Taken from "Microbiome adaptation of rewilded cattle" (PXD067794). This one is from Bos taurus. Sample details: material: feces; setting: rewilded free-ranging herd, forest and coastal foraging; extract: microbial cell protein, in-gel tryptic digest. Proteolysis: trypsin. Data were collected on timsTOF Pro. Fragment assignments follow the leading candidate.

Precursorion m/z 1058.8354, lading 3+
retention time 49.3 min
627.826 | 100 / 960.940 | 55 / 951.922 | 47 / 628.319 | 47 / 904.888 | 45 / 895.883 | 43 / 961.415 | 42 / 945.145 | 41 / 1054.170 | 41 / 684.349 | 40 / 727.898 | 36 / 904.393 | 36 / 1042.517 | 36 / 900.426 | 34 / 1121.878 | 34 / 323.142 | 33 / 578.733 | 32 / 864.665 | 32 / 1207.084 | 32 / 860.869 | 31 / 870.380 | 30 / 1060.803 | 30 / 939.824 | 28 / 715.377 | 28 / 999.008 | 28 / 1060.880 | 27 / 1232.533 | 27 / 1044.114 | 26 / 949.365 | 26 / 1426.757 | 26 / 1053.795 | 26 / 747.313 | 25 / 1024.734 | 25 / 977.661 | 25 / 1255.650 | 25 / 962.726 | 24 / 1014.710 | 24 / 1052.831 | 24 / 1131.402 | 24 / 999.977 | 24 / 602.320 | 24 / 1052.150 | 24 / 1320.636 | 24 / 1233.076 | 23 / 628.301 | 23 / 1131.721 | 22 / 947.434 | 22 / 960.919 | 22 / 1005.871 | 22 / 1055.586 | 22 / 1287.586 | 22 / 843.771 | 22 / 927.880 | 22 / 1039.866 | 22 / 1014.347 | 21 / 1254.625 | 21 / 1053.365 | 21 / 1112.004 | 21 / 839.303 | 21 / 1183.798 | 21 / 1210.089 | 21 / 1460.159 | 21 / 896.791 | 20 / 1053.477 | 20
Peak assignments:
- 900.426: y8
- 1254.625: y12
- 627.826: y12 2+
- 684.349: y13 2+ +L
- 860.869: b17 2+
- 904.393: b18 2+ +S
- 960.919: b19 2+ +L
- 1287.586: b26 2+
- 951.922: b19-H2O 2+
- 1052.831: parent-H2O 3+
- 904.888: b18 2+ iso1
- 961.415: b19 2+ iso1
Peptide call: LSSEESSSGSSHAVM(+15.99)DISLPTGVNANPEDLK
How sure: 60%
Other contenders: something else - 40%
Precursor neutral mass: 3173.484 Da